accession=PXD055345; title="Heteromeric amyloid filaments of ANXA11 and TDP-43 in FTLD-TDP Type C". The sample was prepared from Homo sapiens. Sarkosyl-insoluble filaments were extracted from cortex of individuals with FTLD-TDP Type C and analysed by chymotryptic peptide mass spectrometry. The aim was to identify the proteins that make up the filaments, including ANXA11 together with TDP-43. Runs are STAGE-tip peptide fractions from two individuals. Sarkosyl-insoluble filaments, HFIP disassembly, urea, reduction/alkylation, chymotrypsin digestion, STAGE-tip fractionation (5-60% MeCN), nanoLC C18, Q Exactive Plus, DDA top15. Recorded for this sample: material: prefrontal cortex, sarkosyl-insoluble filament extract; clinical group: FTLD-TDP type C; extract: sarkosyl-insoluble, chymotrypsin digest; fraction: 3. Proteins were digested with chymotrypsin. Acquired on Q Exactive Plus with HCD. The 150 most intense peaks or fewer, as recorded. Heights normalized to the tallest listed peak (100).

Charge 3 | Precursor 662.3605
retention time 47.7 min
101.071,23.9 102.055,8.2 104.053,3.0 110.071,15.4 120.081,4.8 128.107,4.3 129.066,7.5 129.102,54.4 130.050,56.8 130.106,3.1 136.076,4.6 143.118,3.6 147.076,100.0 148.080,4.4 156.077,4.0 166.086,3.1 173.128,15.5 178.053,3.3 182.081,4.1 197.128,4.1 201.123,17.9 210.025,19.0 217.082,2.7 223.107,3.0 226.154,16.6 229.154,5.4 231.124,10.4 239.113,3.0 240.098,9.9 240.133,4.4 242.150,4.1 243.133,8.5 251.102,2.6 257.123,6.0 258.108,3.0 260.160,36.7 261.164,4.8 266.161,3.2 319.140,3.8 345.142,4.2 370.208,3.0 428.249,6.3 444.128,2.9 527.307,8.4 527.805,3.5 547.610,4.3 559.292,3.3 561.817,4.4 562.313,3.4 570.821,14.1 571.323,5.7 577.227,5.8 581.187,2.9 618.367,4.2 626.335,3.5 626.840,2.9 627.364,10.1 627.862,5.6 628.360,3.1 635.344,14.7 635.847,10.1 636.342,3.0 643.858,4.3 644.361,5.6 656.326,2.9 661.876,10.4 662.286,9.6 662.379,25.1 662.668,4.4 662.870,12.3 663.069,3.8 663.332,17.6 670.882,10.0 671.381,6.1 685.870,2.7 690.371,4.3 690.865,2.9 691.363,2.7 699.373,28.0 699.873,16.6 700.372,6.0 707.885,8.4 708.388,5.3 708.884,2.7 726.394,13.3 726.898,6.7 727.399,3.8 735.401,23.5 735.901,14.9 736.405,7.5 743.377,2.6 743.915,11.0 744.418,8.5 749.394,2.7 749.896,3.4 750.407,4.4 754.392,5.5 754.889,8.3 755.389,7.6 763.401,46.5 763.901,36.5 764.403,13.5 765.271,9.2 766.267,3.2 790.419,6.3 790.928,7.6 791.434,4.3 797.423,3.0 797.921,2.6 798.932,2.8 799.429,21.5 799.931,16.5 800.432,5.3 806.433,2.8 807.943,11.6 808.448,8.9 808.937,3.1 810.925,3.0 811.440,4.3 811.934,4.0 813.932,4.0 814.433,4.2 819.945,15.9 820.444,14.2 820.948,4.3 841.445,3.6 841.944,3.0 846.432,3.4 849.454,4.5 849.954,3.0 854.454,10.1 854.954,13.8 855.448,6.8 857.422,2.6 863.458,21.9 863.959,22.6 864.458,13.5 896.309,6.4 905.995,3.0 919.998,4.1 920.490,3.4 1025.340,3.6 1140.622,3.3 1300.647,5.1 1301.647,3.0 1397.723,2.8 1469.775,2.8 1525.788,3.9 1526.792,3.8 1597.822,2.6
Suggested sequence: VTPKTTGARVELSEQQLQ [0.90]
Formula: C84H145N25O30
Theoretical neutral mass: 1984.0589 Da
Bond coverage: 8 of 17
Protein match: 2',3'-cyclic-nucleotide 3'-phosphodiesterase (CNP, P09543)
Protein positions: 291-308
Neutral mass: 1984.060 Da
Specificity: one end was not made by the enzyme
Order taken from the database: V1-T2, P3-E11
Assigned peaks: 147.076 y1, 260.160 y2, 201.123 b2, 570.821 b11++, 627.364 b12++, 670.882 b13++, 735.401 b14++, 799.429 b15++, 863.458 b16++, 919.998 b17++, 129.066 y1-H2O, 130.050 y1-NH3, 242.150 y2-H2O, 243.133 y2-NH3, 370.208 y3-H2O, 561.817 b11-H2O++, 726.394 b14-H2O++, 790.419 b15-H2O++, 854.454 b16-H2O++, 173.128 a2, 217.082 int SE, 226.154 int PK, 240.098 int EQ-H2O, 257.123 int QQ, 258.108 int EQ, 345.142 int SEQ, 428.249 int TPKT, 101.071 immonium Q, 102.055 immonium E, 148.080 y1 isotope, 261.164 y2 isotope, 562.313 b11-H2O++ isotope, 571.323 b11++ isotope, 627.862 b12++ isotope, 628.360 b12++ 2nd isotope, 671.381 b13++ isotope, 726.898 b14-H2O++ isotope, 727.399 b14-H2O++ 2nd isotope, 735.901 b14++ isotope, 736.405 b14++ 2nd isotope, 790.928 b15-H2O++ isotope, 791.434 b15-H2O++ 2nd isotope, 799.931 b15++ isotope, 800.432 b15++ 2nd isotope, 854.954 b16-H2O++ isotope, 863.959 b16++ isotope, 864.458 b16++ 2nd isotope